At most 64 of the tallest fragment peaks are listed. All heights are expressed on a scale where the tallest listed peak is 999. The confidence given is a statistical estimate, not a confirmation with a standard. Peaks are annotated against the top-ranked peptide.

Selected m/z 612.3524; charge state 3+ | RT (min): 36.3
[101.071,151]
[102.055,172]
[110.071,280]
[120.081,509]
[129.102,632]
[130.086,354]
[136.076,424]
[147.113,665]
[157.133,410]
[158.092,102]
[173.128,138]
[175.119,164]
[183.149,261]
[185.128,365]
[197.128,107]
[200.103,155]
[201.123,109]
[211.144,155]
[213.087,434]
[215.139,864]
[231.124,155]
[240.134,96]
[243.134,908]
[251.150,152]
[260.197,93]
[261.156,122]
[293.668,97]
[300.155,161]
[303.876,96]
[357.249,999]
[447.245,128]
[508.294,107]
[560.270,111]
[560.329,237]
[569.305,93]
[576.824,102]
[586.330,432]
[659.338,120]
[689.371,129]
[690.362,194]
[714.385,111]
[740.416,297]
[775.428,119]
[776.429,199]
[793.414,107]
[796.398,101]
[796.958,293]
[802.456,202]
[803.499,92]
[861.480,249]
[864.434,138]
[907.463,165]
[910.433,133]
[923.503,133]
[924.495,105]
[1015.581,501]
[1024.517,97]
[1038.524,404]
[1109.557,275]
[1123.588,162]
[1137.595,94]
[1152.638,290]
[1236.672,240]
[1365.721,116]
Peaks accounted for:
mz,ion
147.113,y1
260.197,y2
357.249,y3
803.499,y7
1015.581,y9
508.294,y9++
1152.638,y10
576.824,y10++
740.416,y13++
796.958,y14++
861.480,y15++
243.134,b2
690.362,b12++
129.102,y1-H2O
130.086,y1-NH3
802.456,b7-H2O
215.139,a2
157.133,int IA-CO
183.149,int PI-CO
185.128,int IA
197.128,int VP
200.103,int AQ
211.144,int PI
213.087,int PD
560.270,int PDIYA
659.338,int PDIYAV
101.071,imm. Q
102.055,imm. E
110.071,imm. H
136.076,imm. Y
Best candidate: IEIAQKHPDIYAVPIK
Match confidence: almost certain, 99%
Lower-ranked matches: none
Theoretical neutral mass: 1834.0353 Da; Bonds covered: 10 of 15; Source protein: Tight junction protein 2 (TJP2, Q9UDY2); Taxon: Homo sapiens

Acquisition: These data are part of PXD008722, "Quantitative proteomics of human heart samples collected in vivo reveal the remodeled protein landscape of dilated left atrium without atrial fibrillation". The material is from Homo sapiens. Sample conditions: material: right atrium biopsy; clinical group: mitral valve regurgitation; fraction: 10. Protein digestion was performed with trypsin. Tandem mass spectra were obtained on Q Exactive by means of HCD fragmentation.